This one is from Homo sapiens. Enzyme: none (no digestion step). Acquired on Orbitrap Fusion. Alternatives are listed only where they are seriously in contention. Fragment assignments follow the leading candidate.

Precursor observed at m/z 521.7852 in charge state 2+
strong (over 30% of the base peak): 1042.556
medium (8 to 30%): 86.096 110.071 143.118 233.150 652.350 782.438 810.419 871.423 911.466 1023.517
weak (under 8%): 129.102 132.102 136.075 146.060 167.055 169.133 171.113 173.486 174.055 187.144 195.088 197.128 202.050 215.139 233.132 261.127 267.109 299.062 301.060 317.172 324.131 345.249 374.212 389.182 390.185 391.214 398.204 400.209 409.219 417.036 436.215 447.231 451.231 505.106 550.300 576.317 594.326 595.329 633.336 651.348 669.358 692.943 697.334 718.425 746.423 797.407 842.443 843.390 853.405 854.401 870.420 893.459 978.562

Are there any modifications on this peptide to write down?
Affirmative: oxidation on M1.

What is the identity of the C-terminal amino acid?
Leucine or isoleucine (L/I).

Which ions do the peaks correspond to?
{"y1": 132.102, "y2": 233.150, "y6": 669.358, "y7": 782.438, "b2": 261.127, "b3": 374.212, "b6": 697.334, "b7": 810.419, "b8": 911.466, "y2-H2O": 215.139, "y6-H2O": 651.348, "b2-CH4SO": 197.128, "b5-CH4SO": 576.317, "b6-CH4SO": 633.336, "b7-CH4SO": 746.423, "b8-H2O": 893.459, "b8-H2O++": 447.231, "a2": 233.132, "precursor": 1042.556, "EHG internal": 324.131, "HGIT internal": 409.219, "immonium L/I": 86.096, "immonium H": 110.071}

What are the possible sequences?
M[+15.9949]LLEHGITL
Match confidence: 99%

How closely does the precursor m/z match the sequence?
Theoretical m/z = 521.7837, thus error = +2.9 ppm.

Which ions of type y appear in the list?
y1, y2, y6 and y7.